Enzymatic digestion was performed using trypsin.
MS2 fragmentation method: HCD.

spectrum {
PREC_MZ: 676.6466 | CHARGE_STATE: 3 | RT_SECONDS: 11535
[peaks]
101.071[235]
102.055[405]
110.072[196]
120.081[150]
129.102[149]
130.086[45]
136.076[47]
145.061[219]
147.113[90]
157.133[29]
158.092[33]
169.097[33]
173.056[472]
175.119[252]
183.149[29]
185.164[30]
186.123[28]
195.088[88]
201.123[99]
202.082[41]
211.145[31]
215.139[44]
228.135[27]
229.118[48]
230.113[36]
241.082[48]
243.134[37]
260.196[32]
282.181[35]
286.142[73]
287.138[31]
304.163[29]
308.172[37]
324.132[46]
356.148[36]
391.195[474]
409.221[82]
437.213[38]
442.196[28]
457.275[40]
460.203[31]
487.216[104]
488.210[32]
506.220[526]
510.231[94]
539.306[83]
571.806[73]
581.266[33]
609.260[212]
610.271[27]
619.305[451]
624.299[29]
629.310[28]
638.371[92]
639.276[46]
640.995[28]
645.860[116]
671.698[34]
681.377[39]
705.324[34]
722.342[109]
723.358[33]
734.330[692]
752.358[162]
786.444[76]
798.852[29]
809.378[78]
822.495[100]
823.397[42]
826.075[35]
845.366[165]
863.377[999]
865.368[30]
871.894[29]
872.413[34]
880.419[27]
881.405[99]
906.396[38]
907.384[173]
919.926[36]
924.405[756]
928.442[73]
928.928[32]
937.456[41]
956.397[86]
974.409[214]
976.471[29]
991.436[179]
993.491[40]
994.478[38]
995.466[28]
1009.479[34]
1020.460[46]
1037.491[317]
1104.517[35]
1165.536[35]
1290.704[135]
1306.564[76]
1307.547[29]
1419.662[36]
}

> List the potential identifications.
1. [+43.0058]-ELEGHISDLQEDLDSER	99%

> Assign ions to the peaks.
175.119: y1 +R, 304.163: y2 +E, 391.195: y3 +S, 506.220: y4 +D, 619.305: y5 +L, 734.330: y6 +D, 863.377: y7 +E, 991.436: y8 +Q, 1104.517: y9 +L, 610.271: y10++ +D, 1306.564: y11 +S, 1419.662: y12 +I, 871.894: y15++ +EGH, 928.442: y16++ +L, 173.056: b1 +[+43.0058]-E, 286.142: b2 +L, 609.260: b5 +EGH, 722.342: b6 +I, 809.378: b7 +S, 924.405: b8 +D, 1037.491: b9 +L, 1165.536: b10 +Q, 158.092: y1-NH3, 287.138: y2-NH3, 488.210: y4-H2O, 845.366: y7-H2O, 974.409: y8-NH3, 487.216: y8-H2O++, 798.852: y14-NH3++, 919.926: y16-NH3++, 906.396: b8-H2O, 639.276: b11-NH3++, 145.061: a1, 581.266: a5, 195.088: internal GH, 201.123: internal IS, 215.139: internal LE-CO, 229.118: internal DL, 243.134: internal LE, 308.172: internal GHI, 324.132: internal EGH, 437.213: internal LEGH, 101.071: imm Q, 102.055: imm E, 110.072: imm H

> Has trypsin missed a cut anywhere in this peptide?
None were missed.

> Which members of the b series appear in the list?
b1, b2, b5, b6, b7, b8, b9 and b10.

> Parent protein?
Myosin-11 (MYH11, P35749), residues 1115 to 1131.

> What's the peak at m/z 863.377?
m/z 863.377 is labelled y7, which refers to the last 7 residues (EDLDSER), charge 1+.